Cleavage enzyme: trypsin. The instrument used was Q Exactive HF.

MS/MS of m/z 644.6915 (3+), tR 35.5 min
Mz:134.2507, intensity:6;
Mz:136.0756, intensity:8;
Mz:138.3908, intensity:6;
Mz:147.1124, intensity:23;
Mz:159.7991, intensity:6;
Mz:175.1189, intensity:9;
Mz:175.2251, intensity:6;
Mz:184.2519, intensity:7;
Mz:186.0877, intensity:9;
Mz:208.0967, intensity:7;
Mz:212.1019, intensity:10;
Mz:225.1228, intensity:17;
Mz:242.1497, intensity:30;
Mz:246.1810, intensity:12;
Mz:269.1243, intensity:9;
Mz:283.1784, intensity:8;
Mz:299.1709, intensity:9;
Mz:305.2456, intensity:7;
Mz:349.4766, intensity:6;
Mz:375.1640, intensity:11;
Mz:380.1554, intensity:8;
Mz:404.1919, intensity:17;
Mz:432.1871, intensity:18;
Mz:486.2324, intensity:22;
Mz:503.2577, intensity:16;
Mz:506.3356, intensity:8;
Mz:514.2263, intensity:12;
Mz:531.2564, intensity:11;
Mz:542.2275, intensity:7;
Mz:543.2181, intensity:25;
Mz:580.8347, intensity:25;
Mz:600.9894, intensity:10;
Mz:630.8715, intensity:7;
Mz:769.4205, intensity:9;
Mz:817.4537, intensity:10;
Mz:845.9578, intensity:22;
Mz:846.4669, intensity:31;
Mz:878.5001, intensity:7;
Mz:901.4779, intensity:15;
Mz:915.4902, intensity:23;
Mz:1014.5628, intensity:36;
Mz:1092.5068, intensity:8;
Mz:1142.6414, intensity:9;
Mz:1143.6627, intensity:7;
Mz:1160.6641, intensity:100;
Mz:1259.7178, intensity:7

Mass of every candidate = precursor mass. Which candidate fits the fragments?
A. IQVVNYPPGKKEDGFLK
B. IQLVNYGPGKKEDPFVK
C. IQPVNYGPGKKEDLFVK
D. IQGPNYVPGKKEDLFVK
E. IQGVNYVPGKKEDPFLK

D

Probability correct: 99%
Fragment annotation: 147.1124 -> y1 | 246.1810 -> y2 | 506.3356 -> y4 | 878.5001 -> y7 | 1160.6641 -> y10 | 580.8347 -> y10^2 | 1259.7178 -> y11 | 817.4537 -> y14^2 | 845.9578 -> y15^2 | 242.1497 -> b2 | 299.1709 -> b3 | 1142.6414 -> y10-H2O | 901.4779 -> y16-NH3^2 | 225.1228 -> b2-NH3 | 186.0877 -> int QG | 212.1019 -> int PN | 269.1243 -> int GPN | 283.1784 -> int PGK | 375.1640 -> int PNY | 432.1871 -> int GPNY | 136.0756 -> imm(Y) | 846.4669 -> y15^2 M+1